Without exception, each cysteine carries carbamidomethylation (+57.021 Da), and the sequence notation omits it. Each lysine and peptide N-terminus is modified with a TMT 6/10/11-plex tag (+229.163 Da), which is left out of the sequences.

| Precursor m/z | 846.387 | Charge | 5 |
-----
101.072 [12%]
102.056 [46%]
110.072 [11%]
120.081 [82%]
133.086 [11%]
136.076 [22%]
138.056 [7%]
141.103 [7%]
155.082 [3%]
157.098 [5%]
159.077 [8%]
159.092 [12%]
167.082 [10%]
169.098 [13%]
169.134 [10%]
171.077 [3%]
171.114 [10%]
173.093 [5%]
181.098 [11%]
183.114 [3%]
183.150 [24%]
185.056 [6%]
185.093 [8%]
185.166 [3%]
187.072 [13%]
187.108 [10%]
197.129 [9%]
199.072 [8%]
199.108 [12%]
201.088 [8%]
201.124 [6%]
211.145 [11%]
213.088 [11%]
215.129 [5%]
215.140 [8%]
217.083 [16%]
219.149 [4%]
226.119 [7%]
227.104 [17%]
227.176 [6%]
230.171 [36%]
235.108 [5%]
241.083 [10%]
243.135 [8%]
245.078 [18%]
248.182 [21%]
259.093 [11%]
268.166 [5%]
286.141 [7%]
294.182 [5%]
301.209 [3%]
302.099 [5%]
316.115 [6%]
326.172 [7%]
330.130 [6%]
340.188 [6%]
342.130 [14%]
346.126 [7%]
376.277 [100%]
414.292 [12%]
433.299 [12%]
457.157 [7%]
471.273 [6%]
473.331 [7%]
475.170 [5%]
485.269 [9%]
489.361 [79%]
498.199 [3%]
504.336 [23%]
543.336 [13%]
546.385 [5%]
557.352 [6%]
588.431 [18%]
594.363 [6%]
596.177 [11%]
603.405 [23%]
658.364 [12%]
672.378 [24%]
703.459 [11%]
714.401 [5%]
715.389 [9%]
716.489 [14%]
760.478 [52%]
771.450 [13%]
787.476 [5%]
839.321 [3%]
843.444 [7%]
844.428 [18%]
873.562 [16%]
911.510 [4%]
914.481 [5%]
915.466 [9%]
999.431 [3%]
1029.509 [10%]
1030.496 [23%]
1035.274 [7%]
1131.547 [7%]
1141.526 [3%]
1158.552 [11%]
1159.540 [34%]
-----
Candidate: ALENGEADEPS(ph)FS(ph)DPEDFVDDVSEEELLGDVLK
Estimated confidence: 50%
Lower-ranked matches: ALENGEADEPS(ph)FSDPEDFVDDVS(ph)EEELLGDVLK, probability 30%; ALENGEADEPSFS(ph)DPEDFVDDVS(ph)EEELLGDVLK, probability 10%
Localization is not certain.
Observed mass: 4226.899 Da
Peaks accounted for, assuming the first: {"y1": 376.28, "y2": 489.36, "y3": 588.43, "y4": 703.46, "y5": 760.48, "y6": 873.56, "b1": 301.21, "b2": 414.29, "b3": 543.34, "b5": 714.40, "b6": 843.44, "b7": 914.48, "b8": 1029.51, "b9": 1158.55, "b9-NH3": 1141.53, "internal LGD": 286.14, "internal EAD": 316.12, "internal VDD": 330.13, "internal DEP": 342.13, "internal SEE": 346.13, "internal DPED": 457.16, "internal SEEE": 475.17, "Imm-E": 102.06, "Imm-F": 120.08, "tag ion": 230.17}

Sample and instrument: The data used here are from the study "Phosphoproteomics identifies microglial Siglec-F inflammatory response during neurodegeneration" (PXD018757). Origin (species): Mus musculus. Peptides were produced with trypsin as the protease. Ions fragmented via HCD.